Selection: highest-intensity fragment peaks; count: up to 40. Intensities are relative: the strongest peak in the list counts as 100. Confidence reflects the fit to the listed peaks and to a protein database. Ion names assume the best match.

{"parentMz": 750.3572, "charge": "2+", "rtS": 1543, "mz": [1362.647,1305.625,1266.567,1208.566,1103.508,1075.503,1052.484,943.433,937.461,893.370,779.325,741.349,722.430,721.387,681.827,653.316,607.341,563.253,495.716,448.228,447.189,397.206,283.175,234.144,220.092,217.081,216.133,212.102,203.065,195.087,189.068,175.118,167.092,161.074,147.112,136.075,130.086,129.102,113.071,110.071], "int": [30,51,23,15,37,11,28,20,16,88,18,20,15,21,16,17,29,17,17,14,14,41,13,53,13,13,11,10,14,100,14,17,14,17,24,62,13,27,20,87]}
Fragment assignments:
110.07 → immonium H
129.10 → y1-H2O
130.09 → y1-NH3
136.08 → immonium Y
147.11 → y1
167.09 → a2
195.09 → b2
212.10 → internal-NP
216.13 → y2-H2O
217.08 → internal-DT
234.14 → y2
397.21 → y3
447.19 → b9²⁺
448.23 → b5
495.72 → b10²⁺
563.25 → b6
607.34 → y5
653.32 → y12²⁺
681.83 → y13²⁺
721.39 → y6
741.35 → precursor-H2O²⁺
779.33 → b8
893.37 → b9
937.46 → y8
1052.48 → y9
1103.51 → b11
1208.57 → y11
1266.57 → b12
1305.63 → y12
1362.65 → y13
Hits:
  HGPGVDTDNPLYSK - 99%
Elemental formula: C65H98N18O23; Explained intensity: 86%; Bond coverage: 11 of 13; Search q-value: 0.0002; Measured neutral mass: 1498.700 Da; Termini: one end was not made by the enzyme

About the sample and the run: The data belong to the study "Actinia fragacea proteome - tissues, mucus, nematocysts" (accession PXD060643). The sample under study is from Actinia fragacea. The sample: extract: SDT buffer protein extract, trypsin digest. For digestion, trypsin was used. Acquired on Q Exactive HF.